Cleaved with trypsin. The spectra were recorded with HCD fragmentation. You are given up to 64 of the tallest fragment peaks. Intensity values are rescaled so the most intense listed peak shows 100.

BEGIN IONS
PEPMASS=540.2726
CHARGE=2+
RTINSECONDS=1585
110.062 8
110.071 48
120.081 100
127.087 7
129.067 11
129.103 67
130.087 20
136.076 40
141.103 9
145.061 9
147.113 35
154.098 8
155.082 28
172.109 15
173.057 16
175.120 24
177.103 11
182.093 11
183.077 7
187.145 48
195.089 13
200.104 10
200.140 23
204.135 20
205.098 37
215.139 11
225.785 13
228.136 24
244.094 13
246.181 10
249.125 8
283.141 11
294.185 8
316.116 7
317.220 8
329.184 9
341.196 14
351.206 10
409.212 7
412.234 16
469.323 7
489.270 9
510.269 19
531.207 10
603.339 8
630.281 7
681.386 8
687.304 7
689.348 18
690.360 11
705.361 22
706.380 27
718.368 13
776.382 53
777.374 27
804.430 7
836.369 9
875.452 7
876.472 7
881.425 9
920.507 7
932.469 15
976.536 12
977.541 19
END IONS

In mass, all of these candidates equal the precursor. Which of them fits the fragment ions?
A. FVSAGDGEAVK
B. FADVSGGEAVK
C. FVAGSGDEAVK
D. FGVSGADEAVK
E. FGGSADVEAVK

FGVSGADEAVK (D). Count of matched b and y ions: 4 for A, 4 for B, 4 for C, 8 for D and 6 for E.

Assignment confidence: confident
Fragment ions: {"120.081": "immonium F", "129.103": "y1-H2O", "776.382": "y8", "205.098": "b2", "147.113": "y1", "130.087": "y1-NH3", "689.348": "y7", "932.469": "y10", "244.094": "internal GAD", "177.103": "a2", "246.181": "y2", "317.220": "y3", "875.452": "y9", "316.116": "internal ADE"}